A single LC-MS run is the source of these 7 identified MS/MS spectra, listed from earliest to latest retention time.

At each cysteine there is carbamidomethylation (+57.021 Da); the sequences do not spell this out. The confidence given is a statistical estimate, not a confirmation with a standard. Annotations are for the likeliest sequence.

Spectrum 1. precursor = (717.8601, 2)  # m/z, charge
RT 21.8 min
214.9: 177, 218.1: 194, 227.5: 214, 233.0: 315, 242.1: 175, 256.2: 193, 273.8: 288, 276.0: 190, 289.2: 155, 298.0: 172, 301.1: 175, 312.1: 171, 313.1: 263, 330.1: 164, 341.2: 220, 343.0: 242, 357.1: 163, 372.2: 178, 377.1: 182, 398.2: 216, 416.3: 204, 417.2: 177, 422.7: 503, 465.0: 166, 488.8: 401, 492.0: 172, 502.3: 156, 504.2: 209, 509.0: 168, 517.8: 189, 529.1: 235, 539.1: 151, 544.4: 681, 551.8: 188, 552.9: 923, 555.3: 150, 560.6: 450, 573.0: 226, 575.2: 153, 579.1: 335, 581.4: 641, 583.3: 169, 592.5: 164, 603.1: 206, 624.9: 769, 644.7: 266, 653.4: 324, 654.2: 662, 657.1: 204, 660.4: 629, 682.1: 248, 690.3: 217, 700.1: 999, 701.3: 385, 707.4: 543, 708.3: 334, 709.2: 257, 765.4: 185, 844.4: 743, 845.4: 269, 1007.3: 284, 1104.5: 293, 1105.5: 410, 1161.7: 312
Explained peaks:
m/z 256.2: b3-H2O
m/z 313.1: b4-H2O
m/z 398.2: y3-H2O
m/z 416.3: y3
m/z 422.7: y6 2+
m/z 504.2: y7 2+
m/z 544.4: y4
m/z 552.9: y8 2+
m/z 581.4: y9 2+
m/z 624.9: y10 2+
m/z 660.4: y11 2+
m/z 690.3: y5-NH3
m/z 707.4: y5
m/z 844.4: y6
m/z 845.4: y6 iso1
m/z 1007.3: y7
m/z 1104.5: y8
m/z 1161.7: y9
Best candidate: DASGPYHYQLRK (confidence 99%)
Chemical formula: C64H95N19O19
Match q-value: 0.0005
Order taken from the database: L10-K12

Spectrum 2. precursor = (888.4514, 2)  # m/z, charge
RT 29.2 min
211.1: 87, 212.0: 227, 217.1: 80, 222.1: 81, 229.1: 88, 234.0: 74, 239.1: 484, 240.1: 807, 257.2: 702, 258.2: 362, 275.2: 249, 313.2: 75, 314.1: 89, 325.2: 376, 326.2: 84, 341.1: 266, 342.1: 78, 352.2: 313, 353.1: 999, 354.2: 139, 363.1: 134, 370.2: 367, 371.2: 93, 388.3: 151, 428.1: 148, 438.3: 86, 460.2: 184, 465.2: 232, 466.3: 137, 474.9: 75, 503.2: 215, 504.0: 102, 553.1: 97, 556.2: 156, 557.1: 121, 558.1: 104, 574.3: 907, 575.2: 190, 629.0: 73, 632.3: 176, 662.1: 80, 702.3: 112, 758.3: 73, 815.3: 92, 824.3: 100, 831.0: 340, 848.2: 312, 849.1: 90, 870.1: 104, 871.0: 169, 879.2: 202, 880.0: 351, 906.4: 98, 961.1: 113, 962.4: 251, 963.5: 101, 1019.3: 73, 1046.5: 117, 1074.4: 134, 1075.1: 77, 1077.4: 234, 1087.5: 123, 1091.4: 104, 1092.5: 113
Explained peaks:
m/z 217.1: y2-NH3
m/z 234.0: y2
m/z 363.1: y3
m/z 460.2: y4-NH3
m/z 556.2: y5-H2O
m/z 574.3: y5
m/z 575.2: y5 iso1
m/z 702.3: y6
m/z 815.3: y7
m/z 831.0: y15 2+
m/z 848.2: b8
m/z 849.1: b8 iso1
m/z 1074.4: b10
Best candidate: DFREAGGDLIKPNESK (confidence 90%)
Chemical formula: C76H122N22O27
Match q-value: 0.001
Order taken from the database: F2-D8, P12-N13, S15-K16

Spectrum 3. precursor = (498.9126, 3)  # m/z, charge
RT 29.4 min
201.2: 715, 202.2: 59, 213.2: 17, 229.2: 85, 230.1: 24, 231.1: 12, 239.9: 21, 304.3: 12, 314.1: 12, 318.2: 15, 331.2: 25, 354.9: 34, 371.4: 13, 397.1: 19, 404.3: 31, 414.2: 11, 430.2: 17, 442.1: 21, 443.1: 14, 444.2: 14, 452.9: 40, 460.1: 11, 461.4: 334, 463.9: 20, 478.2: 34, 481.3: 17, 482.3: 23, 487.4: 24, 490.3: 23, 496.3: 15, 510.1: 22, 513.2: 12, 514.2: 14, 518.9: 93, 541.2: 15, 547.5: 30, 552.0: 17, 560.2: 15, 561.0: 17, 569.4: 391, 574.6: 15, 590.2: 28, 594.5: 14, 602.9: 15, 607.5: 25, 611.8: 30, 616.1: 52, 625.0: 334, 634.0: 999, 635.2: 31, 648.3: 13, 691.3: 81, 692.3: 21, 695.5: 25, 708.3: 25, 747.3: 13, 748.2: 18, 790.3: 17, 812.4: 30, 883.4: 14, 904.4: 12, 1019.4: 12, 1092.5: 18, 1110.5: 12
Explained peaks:
m/z 201.2: a2
m/z 229.2: b2
m/z 331.2: y2
m/z 354.9: y5 2+
m/z 404.3: y6 2+
m/z 461.4: y7 2+
m/z 478.2: y3
m/z 518.9: y8 2+
m/z 569.4: y9 2+
m/z 590.2: y4-NH3
m/z 625.0: y10-H2O 2+
m/z 634.0: y10 2+
m/z 691.3: y5-NH3
m/z 692.3: y5-NH3 iso1
m/z 708.3: y5
Best candidate: DIETDNVTEFRR (confidence 99%)
Chemical formula: C62H99N19O24
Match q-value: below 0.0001
Order taken from the database: D1-I2, T8-E9

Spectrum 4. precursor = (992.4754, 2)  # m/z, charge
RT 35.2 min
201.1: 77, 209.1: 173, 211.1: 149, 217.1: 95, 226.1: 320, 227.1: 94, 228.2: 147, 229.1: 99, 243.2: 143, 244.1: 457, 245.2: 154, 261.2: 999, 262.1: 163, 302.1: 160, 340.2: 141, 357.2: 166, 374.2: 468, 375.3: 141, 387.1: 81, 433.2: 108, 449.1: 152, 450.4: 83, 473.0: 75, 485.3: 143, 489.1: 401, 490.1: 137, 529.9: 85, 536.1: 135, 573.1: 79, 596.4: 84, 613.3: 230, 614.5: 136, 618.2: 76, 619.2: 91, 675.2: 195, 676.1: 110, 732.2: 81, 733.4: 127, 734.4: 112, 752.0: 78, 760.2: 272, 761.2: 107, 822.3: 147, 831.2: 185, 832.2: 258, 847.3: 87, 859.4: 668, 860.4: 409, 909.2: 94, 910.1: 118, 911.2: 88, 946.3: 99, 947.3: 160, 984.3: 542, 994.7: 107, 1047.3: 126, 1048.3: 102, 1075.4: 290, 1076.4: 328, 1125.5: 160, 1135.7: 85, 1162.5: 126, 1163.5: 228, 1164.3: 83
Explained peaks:
m/z 211.1: b2-NH3
m/z 228.2: b2
m/z 243.2: y2-H2O
m/z 244.1: y2-NH3
m/z 261.2: y2
m/z 340.2: b3-NH3
m/z 357.2: b3
m/z 374.2: y3
m/z 375.3: y3 iso1
m/z 485.3: b4
m/z 489.1: y4
m/z 490.1: y4 iso1
m/z 613.3: b5
m/z 618.2: y5
m/z 675.2: y6
m/z 676.1: y6 iso1
m/z 732.2: a6
m/z 760.2: b6
m/z 761.2: b6 iso1
m/z 822.3: y7
m/z 859.4: b7
m/z 860.4: b7 iso1
m/z 946.3: b8
m/z 984.3: p-NH3 2+
m/z 1075.4: b9
m/z 1125.5: y10
m/z 1162.5: b10
Best candidate: AREQQFVSESFGEDLNK (confidence 99%)
Chemical formula: C85H130N24O31
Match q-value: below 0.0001
Order taken from the database: A1-R2, N16-K17

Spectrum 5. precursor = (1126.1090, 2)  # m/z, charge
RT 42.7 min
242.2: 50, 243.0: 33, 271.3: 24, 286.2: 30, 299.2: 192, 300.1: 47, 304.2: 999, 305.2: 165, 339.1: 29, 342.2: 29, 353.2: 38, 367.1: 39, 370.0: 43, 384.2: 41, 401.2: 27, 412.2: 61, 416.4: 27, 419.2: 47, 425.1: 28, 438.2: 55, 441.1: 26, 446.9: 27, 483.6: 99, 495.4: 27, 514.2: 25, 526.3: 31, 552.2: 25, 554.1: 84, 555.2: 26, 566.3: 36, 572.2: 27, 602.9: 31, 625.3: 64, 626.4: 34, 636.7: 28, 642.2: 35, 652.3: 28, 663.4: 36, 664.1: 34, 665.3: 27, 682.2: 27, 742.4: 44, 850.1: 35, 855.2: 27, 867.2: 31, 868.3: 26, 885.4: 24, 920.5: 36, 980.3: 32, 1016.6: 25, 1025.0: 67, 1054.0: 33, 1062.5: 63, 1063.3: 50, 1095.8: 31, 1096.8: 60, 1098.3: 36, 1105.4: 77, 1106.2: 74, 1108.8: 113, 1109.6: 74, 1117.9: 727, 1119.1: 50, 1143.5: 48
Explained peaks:
m/z 271.3: a3
m/z 286.2: y2-H2O
m/z 299.2: b3
m/z 304.2: y2
m/z 384.2: a4
m/z 401.2: y3-H2O
m/z 412.2: b4
m/z 419.2: y3
m/z 483.6: b5
m/z 526.3: a6
m/z 554.1: b6
m/z 555.2: b6 iso1
m/z 625.3: b7
m/z 626.4: b7 iso1
m/z 742.4: y6-NH3
m/z 1108.8: b12
m/z 1109.6: b12 iso1
m/z 1117.9: p-NH3 2+
m/z 1143.5: y10
Best candidate: GLQLAAAQGGIQPGMVAIRDER (confidence 90%)
Chemical formula: C95H163N31O30S
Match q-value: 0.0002
Order taken from the database: G1-Q3, Q8-Q12, P13-R19, E21-R22

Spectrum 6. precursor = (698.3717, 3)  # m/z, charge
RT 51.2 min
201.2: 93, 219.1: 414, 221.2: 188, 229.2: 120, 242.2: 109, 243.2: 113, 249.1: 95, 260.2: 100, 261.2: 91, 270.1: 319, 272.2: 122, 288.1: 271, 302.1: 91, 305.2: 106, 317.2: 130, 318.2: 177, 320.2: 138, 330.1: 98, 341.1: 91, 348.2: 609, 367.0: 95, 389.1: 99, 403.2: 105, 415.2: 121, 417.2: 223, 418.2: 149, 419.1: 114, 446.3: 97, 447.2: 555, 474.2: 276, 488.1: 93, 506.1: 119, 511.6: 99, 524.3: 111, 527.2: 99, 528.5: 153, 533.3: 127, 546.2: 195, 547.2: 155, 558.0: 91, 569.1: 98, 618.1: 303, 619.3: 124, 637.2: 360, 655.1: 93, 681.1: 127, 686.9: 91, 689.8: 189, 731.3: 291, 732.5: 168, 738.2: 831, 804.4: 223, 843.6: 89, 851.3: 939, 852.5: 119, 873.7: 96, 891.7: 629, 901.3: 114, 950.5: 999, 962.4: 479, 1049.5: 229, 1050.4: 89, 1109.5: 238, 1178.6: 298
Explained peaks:
m/z 317.2: y3
m/z 367.0: b4-H2O
m/z 446.3: y4
m/z 527.2: b5-H2O
m/z 618.1: y6
m/z 619.3: y6 iso1
m/z 731.3: y7
m/z 732.5: y7 iso1
m/z 738.2: b15 2+
m/z 901.3: y9
m/z 962.4: y19 2+
Best candidate: IGITCYPSVGGSGIIATELGK (confidence 90%)
Chemical formula: C92H153N23O30S
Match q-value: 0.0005
Order taken from the database: I1-G2, I3-S12, G13-I14, A16-T17, L19-K21

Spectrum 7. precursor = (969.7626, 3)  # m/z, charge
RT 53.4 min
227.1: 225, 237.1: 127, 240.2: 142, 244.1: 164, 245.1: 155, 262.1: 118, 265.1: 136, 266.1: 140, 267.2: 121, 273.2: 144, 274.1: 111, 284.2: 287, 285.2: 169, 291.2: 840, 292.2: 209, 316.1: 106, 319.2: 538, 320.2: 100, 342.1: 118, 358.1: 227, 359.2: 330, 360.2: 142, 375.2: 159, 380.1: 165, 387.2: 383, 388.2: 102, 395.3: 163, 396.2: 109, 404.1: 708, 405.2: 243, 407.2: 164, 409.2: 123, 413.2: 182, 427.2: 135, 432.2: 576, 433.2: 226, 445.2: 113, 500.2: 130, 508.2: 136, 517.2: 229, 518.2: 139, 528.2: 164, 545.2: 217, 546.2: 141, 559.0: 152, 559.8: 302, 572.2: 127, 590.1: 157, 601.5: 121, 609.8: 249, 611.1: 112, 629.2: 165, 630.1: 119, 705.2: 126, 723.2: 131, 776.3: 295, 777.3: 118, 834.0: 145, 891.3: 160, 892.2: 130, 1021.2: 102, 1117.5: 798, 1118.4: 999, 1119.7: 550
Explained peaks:
m/z 266.1: y2-H2O
m/z 284.2: y2
m/z 319.2: b4
m/z 413.2: y3
m/z 432.2: b5
m/z 433.2: b5 iso1
m/z 528.2: y4
m/z 545.2: b6
m/z 609.8: y10 2+
m/z 629.2: y5
m/z 776.3: y6
m/z 777.3: y6 iso1
m/z 891.3: y7
m/z 1117.5: y9 or y18 2+
Best candidate: GGGFLIEDVTYDQMYTPEDFTDEHK (confidence 90%)
Chemical formula: C129H183N29O46S
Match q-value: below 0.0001
Order taken from the database: G1-F4, E7-Y15, T16-E18, H24-K25

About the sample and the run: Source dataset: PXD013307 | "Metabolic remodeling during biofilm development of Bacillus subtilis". Sample species: Bacillus subtilis subsp. subtilis NCIB 3610 = ATCC 6051 = DSM 10. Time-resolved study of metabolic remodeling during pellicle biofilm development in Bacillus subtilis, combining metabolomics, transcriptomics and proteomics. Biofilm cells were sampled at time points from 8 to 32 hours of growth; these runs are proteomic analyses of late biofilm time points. The sample: strain: NCIB 3610; material: pellicle biofilm cells; time: 32 h. Proteolysis: trypsin. How were the ions fragmented? By HCD. Fragment masses are of low resolution, good to about 0.5 m/z.